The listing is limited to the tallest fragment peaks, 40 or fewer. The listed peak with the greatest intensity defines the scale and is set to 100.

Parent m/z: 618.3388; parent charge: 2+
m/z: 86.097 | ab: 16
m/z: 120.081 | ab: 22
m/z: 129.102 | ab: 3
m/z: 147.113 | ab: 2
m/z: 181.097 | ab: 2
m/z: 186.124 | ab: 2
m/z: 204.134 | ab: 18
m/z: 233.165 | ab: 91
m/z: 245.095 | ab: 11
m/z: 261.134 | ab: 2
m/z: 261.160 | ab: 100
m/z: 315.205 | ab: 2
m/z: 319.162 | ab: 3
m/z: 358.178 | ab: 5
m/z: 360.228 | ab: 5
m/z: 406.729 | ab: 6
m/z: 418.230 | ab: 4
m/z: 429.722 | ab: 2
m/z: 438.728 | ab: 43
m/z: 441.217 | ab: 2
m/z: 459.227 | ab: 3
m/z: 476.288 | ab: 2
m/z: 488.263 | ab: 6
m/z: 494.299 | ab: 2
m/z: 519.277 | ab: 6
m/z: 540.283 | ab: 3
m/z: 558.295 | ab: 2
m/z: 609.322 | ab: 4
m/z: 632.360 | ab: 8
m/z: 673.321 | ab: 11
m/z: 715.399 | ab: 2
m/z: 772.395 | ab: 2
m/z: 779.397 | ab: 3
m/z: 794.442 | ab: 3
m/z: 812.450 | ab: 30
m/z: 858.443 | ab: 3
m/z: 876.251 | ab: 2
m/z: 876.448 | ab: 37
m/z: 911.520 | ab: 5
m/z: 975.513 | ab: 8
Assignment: FIVPM[Oxidation]LTVDGK [near certain]
Modified residues: oxidation on M5
Calculated monoisotopic mass: 1234.6631 Da
Mass error: -0.1 ppm
Backbone bonds with an ion: 9 of 10
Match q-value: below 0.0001
Protein match: Aldo-keto reductase family 1 member A1 (AKR1A1, Q3ZCJ2)
Measured neutral mass: 1234.663 Da
Peak annotations:
- b2, 261.160
- a2, 233.165
- y8++, 438.728
- y8, 876.448
- y8-CH4SO, 812.450
- Imm-F, 120.081
- y2, 204.134
- Imm-L/I, 86.097
- int. PM[Oxidation]LTVD, 673.321
- int. PM[Oxidation], 245.095
- y9, 975.513
- y6, 632.360
- y8-CH4SO++, 406.729
- y9++, 488.263
- y5, 519.277
- int. PM[Oxidation]L, 358.178
- y9-CH4SO, 911.520
- b3, 360.228
- y4, 418.230
- y3, 319.162
- y1-H2O, 129.102
- y7, 779.397
- int. PM[Oxidation]LT, 459.227
- y8-H2O, 858.443
- int. PM[Oxidation]LTV, 558.295
- y2-H2O, 186.124
- y7-CH4SO, 715.399
- y1, 147.113
- y8-H2O++, 429.722

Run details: The biological material was derived from Bos taurus. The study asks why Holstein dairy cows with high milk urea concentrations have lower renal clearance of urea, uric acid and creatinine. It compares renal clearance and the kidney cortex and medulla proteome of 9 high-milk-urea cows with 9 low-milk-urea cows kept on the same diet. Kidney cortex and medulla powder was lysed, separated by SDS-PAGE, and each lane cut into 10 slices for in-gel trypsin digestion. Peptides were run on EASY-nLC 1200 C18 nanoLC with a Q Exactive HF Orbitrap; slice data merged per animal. Recorded for this sample: strain: German Holstein; material: kidney cortex and medulla; medium: total mixed ration, 15% crude protein. Enzyme: trypsin. Acquisition instrument: Q Exactive HF.